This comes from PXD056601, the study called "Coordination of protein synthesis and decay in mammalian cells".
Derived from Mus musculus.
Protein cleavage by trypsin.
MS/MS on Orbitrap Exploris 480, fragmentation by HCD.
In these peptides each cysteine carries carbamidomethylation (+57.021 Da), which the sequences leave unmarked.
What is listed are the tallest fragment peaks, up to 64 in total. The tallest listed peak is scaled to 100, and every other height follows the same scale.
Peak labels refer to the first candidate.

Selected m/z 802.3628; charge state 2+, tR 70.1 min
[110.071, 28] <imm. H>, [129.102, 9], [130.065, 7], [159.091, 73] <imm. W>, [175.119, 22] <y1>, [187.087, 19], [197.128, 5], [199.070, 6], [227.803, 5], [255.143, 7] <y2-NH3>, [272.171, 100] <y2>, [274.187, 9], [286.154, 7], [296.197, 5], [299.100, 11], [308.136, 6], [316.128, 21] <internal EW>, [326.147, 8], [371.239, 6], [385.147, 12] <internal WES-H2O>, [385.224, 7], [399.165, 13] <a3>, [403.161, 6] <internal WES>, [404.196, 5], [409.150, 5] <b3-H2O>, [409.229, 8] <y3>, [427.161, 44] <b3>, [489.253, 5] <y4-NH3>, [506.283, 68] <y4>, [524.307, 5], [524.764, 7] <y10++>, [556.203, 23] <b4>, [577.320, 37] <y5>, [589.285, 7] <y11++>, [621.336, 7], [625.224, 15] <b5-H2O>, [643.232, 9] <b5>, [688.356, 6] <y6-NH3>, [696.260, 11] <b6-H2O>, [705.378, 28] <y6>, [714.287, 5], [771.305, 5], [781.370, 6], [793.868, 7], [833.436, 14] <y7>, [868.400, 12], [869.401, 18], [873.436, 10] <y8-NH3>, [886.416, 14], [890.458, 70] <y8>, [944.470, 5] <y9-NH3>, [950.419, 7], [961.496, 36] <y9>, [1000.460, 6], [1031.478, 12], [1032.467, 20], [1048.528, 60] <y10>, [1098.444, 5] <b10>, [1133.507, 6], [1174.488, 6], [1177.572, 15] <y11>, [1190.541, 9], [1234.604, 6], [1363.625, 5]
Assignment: (pyro)-QEWESAGQQAPHPR (99%)
Formula: C69H98N22O23 | Error: -4.0 ppm | Backbone bonds with an ion: 11 of 13 | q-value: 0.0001 | Source protein: Drebrin-like protein (Dbnl, Q62418) | Position in protein: 253-266 | Observed mass: 1602.711 Da